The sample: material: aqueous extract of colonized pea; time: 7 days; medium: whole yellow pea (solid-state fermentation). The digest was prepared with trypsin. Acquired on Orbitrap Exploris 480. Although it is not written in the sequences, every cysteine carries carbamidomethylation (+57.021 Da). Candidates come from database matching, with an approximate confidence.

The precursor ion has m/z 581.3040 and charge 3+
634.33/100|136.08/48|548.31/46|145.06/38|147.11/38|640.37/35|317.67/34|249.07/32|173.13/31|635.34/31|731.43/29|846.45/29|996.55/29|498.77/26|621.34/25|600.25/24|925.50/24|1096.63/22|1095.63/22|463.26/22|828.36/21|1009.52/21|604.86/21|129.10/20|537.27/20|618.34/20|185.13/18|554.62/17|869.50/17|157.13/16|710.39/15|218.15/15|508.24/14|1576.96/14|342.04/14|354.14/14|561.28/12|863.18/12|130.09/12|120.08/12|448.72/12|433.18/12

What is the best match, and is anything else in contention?
SGNGM(ox)AIVAGHIDALTAK (prob. 99%)

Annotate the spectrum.
548.31 is y(11)++, 145.06 is b(2)+, 147.11 is y(1)+, 640.37 is y(13)++, 731.43 is y(7)+, 996.55 is y(10)+, 498.77 is y(10)++, 925.50 is y(9)+, 1096.63 is y(11)+ 13C, 1095.63 is y(11)+, 463.26 is y(9)++, 604.86 is y(12)++, 129.10 is y(1)-H2O+, 618.34 is y(6)+, 218.15 is y(2)+, 130.09 is y(1)-NH3+

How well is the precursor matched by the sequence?
The computed m/z is 581.3016; the error is therefore +4.2 ppm.

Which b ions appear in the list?
b2.

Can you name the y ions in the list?
y1, y2, y6, y7, y9, y10, y11, y12 and y13.

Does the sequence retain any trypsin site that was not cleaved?
No site was missed.